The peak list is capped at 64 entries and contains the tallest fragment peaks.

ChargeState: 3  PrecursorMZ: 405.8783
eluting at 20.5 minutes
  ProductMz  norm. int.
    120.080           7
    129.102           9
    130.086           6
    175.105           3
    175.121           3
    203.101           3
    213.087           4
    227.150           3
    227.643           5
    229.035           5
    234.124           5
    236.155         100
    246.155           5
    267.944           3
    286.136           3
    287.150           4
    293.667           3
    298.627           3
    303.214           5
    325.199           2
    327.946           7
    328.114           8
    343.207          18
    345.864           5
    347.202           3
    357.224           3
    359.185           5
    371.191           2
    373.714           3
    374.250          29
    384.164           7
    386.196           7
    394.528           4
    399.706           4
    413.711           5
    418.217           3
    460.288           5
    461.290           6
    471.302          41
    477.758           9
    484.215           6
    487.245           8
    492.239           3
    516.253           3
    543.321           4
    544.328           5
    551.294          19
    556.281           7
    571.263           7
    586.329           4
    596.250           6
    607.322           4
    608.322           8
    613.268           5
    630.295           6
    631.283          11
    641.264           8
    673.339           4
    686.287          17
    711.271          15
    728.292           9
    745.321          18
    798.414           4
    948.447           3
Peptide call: NFRPDDPARK 99%
PTMs: none; Precursor error: -2.1 ppm; Matched intensity: 59%; Backbone bonds with an ion: 7 of 9; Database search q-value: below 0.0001; Taxon: Homo sapiens
Labelled peaks: 303.214 y2, 374.250 y3, 471.302 y4, 236.155 y4(2+), 586.329 y5, 293.667 y5(2+), 798.414 y7, 399.706 y7(2+), 477.758 y8(2+), 551.294 y9(2+), 418.217 b3, 630.295 b5, 745.321 b6, 129.102 y1-H2O, 130.086 y1-NH3, 357.224 y3-NH3, 227.643 y4-NH3(2+), 613.268 b5-NH3, 728.292 b6-NH3, 234.124 a2, 213.087 internal PD, 325.199 internal PAR, 328.114 internal PDD, 484.215 internal RPDD, 516.253 internal FRPD, 120.080 immonium F

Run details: The biological source of the sample is Homo sapiens. Sample conditions: material: frontal cortex; clinical group: Alzheimer's disease. Proteolysis: trypsin. For these measurements the instrument was Orbitrap Eclipse and fragmentation was done by HCD.